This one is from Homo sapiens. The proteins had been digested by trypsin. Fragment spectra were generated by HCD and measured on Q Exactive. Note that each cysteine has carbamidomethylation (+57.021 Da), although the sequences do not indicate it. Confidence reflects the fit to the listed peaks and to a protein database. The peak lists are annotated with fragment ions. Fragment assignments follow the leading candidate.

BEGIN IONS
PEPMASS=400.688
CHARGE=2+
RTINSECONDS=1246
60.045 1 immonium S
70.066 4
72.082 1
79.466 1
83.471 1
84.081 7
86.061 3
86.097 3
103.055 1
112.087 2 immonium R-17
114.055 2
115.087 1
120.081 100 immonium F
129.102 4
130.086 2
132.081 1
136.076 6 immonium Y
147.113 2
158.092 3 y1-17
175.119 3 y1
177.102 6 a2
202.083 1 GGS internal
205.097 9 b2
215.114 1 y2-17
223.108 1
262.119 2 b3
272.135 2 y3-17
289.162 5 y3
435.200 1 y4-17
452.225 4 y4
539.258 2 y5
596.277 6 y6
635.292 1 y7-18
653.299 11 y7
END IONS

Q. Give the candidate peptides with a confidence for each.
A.
1. FGGSYGGR [confident, 99%]

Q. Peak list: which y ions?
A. y1, y3, y4, y5, y6 and y7.

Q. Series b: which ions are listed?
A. b2 and b3.

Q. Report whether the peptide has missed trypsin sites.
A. No missed cleavages.